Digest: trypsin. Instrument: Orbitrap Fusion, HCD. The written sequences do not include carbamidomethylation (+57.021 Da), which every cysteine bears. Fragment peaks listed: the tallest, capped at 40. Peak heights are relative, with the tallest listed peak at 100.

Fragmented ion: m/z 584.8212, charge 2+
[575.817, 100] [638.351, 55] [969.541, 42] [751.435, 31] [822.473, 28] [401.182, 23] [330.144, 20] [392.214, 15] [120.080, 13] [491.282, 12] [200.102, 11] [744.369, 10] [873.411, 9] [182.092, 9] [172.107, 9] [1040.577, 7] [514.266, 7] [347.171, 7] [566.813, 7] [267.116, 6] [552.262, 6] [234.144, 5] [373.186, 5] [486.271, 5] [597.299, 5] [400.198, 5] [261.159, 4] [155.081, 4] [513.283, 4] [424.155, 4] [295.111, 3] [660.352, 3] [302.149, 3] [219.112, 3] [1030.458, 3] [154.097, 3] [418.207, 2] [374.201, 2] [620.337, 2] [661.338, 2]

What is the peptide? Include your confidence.
1. QAFAIFVGTSK (99%)

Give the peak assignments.
575.817 = precursor-H2O^2 | 638.351 = y6 | 969.541 = y9 | 751.435 = y7 | 822.473 = y8 | 401.182 = b4-NH3 | 330.144 = b3-NH3 | 392.214 = y4 | 120.080 = immonium F | 491.282 = y5 | 200.102 = b2 | 182.092 = b2-H2O | 172.107 = a2 | 1040.577 = y10 | 514.266 = b5-NH3 | 347.171 = b3 | 234.144 = y2 | 400.198 = b4-H2O | 261.159 = int(IF) | 513.283 = b5-H2O | 660.352 = b6-H2O | 219.112 = int(AF) | 418.207 = b4 | 374.201 = y4-H2O | 620.337 = y6-H2O | 661.338 = b6-NH3

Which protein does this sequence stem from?
Antiseptic resistance protein (qacA1, A0A0D8FS87), residues 425 to 435.

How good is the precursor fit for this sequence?
The theoretical m/z is 584.8217, which gives an error of -0.8 ppm.

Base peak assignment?
m/z 575.817 is assigned as precursor-H2O^2, that is, the whole peptide after loss of water.

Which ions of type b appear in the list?
b2, b3 and b4.